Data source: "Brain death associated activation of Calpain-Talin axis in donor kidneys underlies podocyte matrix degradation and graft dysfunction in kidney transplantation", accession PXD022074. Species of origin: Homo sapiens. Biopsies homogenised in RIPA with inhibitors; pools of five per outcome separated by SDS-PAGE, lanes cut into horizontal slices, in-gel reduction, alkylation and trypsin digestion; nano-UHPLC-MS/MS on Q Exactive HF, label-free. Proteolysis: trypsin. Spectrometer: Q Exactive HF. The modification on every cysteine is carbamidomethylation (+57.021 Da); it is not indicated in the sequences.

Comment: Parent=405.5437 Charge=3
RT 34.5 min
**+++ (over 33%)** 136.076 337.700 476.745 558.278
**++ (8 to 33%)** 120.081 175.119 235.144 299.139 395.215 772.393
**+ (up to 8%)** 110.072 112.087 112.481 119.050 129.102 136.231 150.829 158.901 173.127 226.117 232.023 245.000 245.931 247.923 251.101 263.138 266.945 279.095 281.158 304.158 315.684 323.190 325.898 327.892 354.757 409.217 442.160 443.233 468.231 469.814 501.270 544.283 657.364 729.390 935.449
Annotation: 175.12 = y1 +R, 304.16 = y2 +E, 281.16 = y4^2 +TR, 337.70 = y5^2 +L, 395.22 = y6^2 +D, 476.75 = y7^2 +Y, 558.28 = y8^2 +Y, 263.14 = b2 +VY, 443.23 = y3-NH3, 544.28 = y4-NH3, 657.36 = y5-NH3, 772.39 = y6-NH3, 935.45 = y7-NH3, 468.23 = y7-NH3^2, 235.14 = a2, 251.10 = YD-CO internal, 279.10 = YD internal, 442.16 = YYD internal, 112.09 = R-NH3 immonium, 136.08 = Y immonium
Sequence: VYYDLTRER (0.99)
Formula: C54H83N15O17 | Precursor mass error: +0.1 ppm | Precursor neutral mass: 1213.609 Da | Order not shown by the fragments: T6-R7